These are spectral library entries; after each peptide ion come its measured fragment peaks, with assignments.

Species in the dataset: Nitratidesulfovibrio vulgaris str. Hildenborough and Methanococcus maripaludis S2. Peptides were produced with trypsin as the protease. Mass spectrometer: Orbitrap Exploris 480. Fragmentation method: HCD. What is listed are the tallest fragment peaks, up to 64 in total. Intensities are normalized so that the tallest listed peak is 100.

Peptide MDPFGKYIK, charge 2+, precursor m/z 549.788
[102.055, 14]
[104.053, 41] imm. M
[110.072, 8]
[120.081, 16] imm. F
[129.103, 32] y_1-H2O
[130.087, 13] y_1-NH3
[136.076, 39] imm. Y
[141.103, 11]
[147.113, 22] y_1
[169.098, 10]
[169.134, 6]
[173.130, 5]
[174.059, 9]
[175.120, 11]
[183.150, 17]
[185.166, 10]
[187.072, 12]
[199.181, 12]
[201.070, 13]
[204.135, 6]
[211.145, 8]
[213.161, 5]
[217.135, 17] internal-PF-CO
[219.081, 16] a_2
[227.177, 5]
[233.097, 8]
[245.130, 8] internal-PF
[247.076, 18] b_2
[251.123, 12]
[258.146, 6]
[261.157, 15]
[276.162, 6]
[372.189, 6]
[390.199, 10]
[417.749, 10]
[423.263, 5] y_3
[426.754, 100] y_7^2+
[430.245, 7] internal-PFGK
[443.241, 5]
[483.331, 8]
[484.266, 11] y_8^2+
[503.285, 9]
[540.290, 8]
[575.299, 6]
[587.301, 7]
[593.314, 10] internal-PFGKY
[596.417, 15]
[608.379, 25] y_5
[609.366, 7]
[693.349, 9]
[701.390, 5]
[706.397, 15] internal-PFGKYI
[709.498, 6]
[723.381, 6]
[724.397, 12]
[755.450, 34] y_6
[814.435, 5]
[852.503, 56] y_7
[853.494, 16]
[872.526, 9]
[885.468, 15]
[967.524, 12] y_8
[968.564, 6]
[984.489, 5]
Estimated confidence: 99%

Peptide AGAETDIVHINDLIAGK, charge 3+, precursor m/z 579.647
[101.071, 54] a_2
[102.055, 20] imm. E
[110.072, 15] imm. H
[129.066, 100] b_2
[129.102, 21] y_1-H2O
[130.087, 7] y_1-NH3
[147.114, 14] y_1
[155.082, 43]
[173.093, 23] internal-AE-CO
[186.125, 11] y_2-H2O
[200.104, 42] b_3
[201.087, 28] internal-AE
[204.135, 49] y_2
[237.137, 7] internal-VH
[258.110, 13] internal-GAE
[266.115, 7]
[270.183, 13]
[275.172, 70] y_3
[301.152, 10] a_4
[328.116, 7] internal-ETD-H2O
[329.148, 7] b_4
[330.168, 18] internal-TDI
[346.126, 14] internal-ETD
[388.256, 17] y_4
[417.163, 8] internal-AETD
[441.197, 8]
[457.240, 9]
[474.186, 8]
[490.781, 57] y_9^2+
[501.343, 19] y_5
[531.292, 11]
[540.320, 30] y_10^2+
[566.297, 10]
[596.852, 21] y_11^2+
[617.361, 9]
[629.326, 14]
[641.380, 15]
[654.373, 39] y_12^2+
[692.368, 7]
[704.894, 90] y_13^2+
[706.383, 9]
[730.412, 40] y_7
[746.410, 8]
[751.914, 9]
[760.412, 49] y_14-H2O^2+
[769.417, 49] y_14^2+
[776.398, 12]
[777.420, 9]
[796.434, 10]
[804.934, 26] y_15^2+
[805.441, 33] y_15^2+ iso1
[824.435, 10] y_16-H2O^2+
[833.446, 36] y_16^2+
[843.496, 41] y_8
[882.520, 11]
[916.516, 7]
[980.556, 74] y_9
[1021.527, 10]
[1079.623, 31] y_10
[1080.610, 16]
[1150.584, 8]
[1221.616, 8]
[1278.641, 8]
[1334.701, 7]
Estimated confidence: 99%

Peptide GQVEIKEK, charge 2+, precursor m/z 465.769
[110.072, 7]
[129.067, 14]
[129.103, 74] y_1-H2O
[130.087, 11] y_1-NH3
[136.076, 20]
[141.067, 10]
[141.103, 4]
[147.113, 30] y_1
[158.094, 9] a_2
[169.061, 36] b_2-NH3
[169.097, 5]
[175.120, 10]
[183.114, 4]
[186.088, 89] b_2
[187.109, 8]
[215.104, 13]
[229.120, 9] internal-VE
[240.135, 12]
[242.189, 9] internal-IK
[258.147, 9] y_2-H2O
[272.174, 14]
[275.210, 6]
[276.156, 13] y_2
[285.159, 7] b_3
[310.177, 45]
[320.163, 5]
[357.720, 7]
[358.220, 31]
[373.229, 13] y_6^2+
[400.271, 11]
[404.252, 26] y_3
[414.203, 5] b_4
[415.733, 24]
[416.241, 7]
[428.252, 7] y_7-H2O^2+
[428.745, 28] y_7-NH3^2+
[448.249, 23]
[456.262, 9]
[456.756, 11]
[457.252, 21] prec-NH3^2+
[482.261, 5]
[500.277, 6] internal-EIKE
[513.357, 6]
[514.359, 10]
[517.336, 34] y_4
[599.345, 10]
[627.393, 5]
[628.386, 17]
[630.360, 7]
[646.379, 59] y_5
[656.363, 7]
[674.350, 13]
[689.386, 5]
[698.406, 5]
[714.432, 8]
[715.436, 24]
[745.449, 100] y_6
[762.424, 10]
[784.440, 8]
[802.415, 29]
[803.446, 8]
[813.430, 8]
[830.460, 26]
[833.451, 7]
Estimated confidence: 99%